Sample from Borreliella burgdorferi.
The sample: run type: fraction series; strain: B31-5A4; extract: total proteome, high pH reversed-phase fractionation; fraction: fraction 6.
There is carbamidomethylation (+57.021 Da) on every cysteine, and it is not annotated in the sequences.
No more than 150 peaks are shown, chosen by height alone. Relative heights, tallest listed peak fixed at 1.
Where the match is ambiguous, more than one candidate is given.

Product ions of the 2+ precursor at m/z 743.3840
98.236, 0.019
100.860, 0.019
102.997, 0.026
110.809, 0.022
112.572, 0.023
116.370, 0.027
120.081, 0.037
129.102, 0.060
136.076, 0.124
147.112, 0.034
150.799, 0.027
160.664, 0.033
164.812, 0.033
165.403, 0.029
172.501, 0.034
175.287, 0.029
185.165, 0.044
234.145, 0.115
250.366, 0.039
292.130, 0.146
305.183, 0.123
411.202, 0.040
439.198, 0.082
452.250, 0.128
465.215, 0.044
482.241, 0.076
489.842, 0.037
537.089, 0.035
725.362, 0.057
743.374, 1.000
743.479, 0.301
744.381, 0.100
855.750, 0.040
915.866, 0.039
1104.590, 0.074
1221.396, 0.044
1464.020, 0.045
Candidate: no peptide assigned